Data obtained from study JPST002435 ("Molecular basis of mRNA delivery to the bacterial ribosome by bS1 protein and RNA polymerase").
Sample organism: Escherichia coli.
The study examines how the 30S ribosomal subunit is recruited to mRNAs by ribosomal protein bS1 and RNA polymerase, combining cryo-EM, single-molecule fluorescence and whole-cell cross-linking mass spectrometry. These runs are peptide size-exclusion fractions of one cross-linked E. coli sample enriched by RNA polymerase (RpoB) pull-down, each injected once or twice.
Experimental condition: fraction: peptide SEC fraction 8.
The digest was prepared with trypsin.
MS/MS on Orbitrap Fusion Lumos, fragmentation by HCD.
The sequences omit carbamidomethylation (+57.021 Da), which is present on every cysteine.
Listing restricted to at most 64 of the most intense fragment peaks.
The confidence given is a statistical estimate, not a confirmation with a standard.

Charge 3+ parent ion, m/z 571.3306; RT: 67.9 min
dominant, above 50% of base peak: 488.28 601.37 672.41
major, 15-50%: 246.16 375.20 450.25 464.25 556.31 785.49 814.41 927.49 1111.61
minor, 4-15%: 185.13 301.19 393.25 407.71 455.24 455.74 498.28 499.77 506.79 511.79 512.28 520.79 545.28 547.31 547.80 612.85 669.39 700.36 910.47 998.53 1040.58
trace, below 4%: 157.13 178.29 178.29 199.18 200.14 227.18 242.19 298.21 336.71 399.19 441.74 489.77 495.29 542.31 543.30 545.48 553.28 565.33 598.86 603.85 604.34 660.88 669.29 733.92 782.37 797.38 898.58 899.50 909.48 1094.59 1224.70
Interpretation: LKGNTGENLLALLEGR[Methyl] (prob. 0.75); or LKGNTGENLLALLE[Methyl]GR (prob. 0.15)
The fragments leave the site open.
Protein's organism: Escherichia coli
Fragment ions (first sequence): 157.13 is int. LA-CO, 185.13 is int. LA, 199.18 is int. LL-CO, 227.18 is int. LL, 242.19 is b2, 246.16 is y2, 298.21 is int. LLA, 301.19 is y5++, 336.71 is y6++, 375.20 is y3, 393.25 is y7++, 399.19 is b8-NH3++, 407.71 is b8++, 455.24 is b9-H2O++, 455.74 is b9-NH3++, 464.25 is b9++, 488.28 is y4, 511.79 is b10-H2O++, 512.28 is b10-NH3++, 520.79 is b10++, 547.31 is b11-H2O++, 547.80 is b11-NH3++, 556.31 is b11++, 565.33 is prec-H2O+++, 601.37 is y5, 603.85 is b12-H2O++, 604.34 is b12-NH3++, 612.85 is b12++, 660.88 is b13-NH3++, 669.39 is b13++, 672.41 is y6, 700.36 is b7, 733.92 is b14++, 785.49 is y7, 797.38 is b8-NH3, 814.41 is b8, 898.58 is y8, 899.50 is a9, 909.48 is b9-H2O, 910.47 is b9-NH3, 927.49 is b9, 1040.58 is b10, 1094.59 is b11-NH3, 1111.61 is b11, 1224.70 is b12